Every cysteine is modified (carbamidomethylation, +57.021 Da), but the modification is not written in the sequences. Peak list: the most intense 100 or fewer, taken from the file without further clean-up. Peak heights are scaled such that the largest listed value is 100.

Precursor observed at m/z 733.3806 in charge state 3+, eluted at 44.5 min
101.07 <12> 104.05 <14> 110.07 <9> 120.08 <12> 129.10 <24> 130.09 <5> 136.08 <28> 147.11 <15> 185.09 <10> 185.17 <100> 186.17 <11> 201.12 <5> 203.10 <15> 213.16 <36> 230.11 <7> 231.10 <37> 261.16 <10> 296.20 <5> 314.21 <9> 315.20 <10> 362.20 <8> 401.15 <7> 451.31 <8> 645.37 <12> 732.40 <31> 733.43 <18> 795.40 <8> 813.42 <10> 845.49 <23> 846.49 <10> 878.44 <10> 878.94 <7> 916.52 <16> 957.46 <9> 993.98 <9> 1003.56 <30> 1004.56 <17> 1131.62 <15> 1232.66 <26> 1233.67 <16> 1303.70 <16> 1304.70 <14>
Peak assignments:
| m/z | ion |
|---|---|
| 147.11 | y1 |
| 315.20 | y3 |
| 645.37 | y6 |
| 845.49 | y8 |
| 916.52 | y9 |
| 1003.56 | y10 |
| 1131.62 | y11 |
| 1232.66 | y12 |
| 1303.70 | y13 |
| 878.44 | y17^2 |
| 213.16 | b2 |
| 314.21 | b3 |
| 129.10 | y1-H2O |
| 130.09 | y1-NH3 |
| 201.12 | y2-NH3 |
| 296.20 | b3-H2O |
| 185.17 | a2 |
| 203.10 | int(TE-CO) |
| 230.11 | int(TQ) |
| 231.10 | int(TE) |
| 101.07 | imm(Q) |
| 104.05 | imm(M) |
| 136.08 | imm(Y) |
| 186.17 | a2 iso1 |
| 846.49 | y8 iso1 |
| 878.94 | y17^2 iso1 |
| 1004.56 | y10 iso1 |
| 1233.67 | y12 iso1 |
| 1304.70 | y13 iso1 |
Top hit: LVTEMGTYATQSALSSSRPAK
Reliability: 0.99
Monoisotopic mass: 2197.1049 Da | Precursor mass error: +6.9 ppm | Matched intensity: 78% | Cleavages seen: 12 of 20 | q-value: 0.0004

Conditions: Species of origin: Equus caballus. Sample details: material: synovial fluid; extract: ProteoMiner depleted. Protein cleavage by trypsin. These spectra were measured on Q Exactive.